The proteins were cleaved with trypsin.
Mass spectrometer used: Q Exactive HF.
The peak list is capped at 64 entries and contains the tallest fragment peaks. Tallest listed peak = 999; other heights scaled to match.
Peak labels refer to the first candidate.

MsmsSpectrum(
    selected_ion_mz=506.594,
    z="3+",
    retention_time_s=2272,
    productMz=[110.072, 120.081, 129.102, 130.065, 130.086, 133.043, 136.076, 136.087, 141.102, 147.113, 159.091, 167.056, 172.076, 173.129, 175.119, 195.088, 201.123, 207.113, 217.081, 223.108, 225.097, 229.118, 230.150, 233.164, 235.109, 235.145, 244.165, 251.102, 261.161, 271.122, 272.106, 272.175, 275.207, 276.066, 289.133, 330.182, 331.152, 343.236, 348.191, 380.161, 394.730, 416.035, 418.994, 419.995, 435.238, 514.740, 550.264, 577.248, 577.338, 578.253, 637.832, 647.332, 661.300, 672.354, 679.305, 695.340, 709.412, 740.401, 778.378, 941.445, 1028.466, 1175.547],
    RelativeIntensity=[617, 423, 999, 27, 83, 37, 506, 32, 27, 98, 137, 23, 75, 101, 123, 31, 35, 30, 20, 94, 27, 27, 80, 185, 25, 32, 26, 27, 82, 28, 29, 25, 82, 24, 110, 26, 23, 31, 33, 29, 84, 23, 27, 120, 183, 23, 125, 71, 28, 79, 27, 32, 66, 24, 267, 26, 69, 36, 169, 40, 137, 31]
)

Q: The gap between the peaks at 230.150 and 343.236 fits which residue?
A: Subtraction gives 113.086, which matches the residue mass of leucine or isoleucine (L/I) (113.084).

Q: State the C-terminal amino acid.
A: K = lysine.

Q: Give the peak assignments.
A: 120.081 [Imm-F]; 129.102 [y1-H2O]; 130.086 [y1-NH3]; 133.043 [Imm-C(cam)]; 136.076 [Imm-Y]; 147.113 [y1]; 230.150 [b2]; 275.207 [y2]; 330.182 [int(LFS-H2O)]; 331.152 [y5-H2O 2+]; 343.236 [b3]; 348.191 [int(LFS)]; 435.238 [y3]; 514.740 [y8 2+]; 550.264 [y4]; 577.338 [b5]; 661.300 [y5-H2O]; 679.305 [y5]; 740.401 [b6]; 778.378 [y6]; 941.445 [y7]; 1028.466 [y8]; 1175.547 [y9]

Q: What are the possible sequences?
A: TKLFSYVEDC(cam)KK [high, 99%]

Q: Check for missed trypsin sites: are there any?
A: Total missed: 2 (after K2 and K11).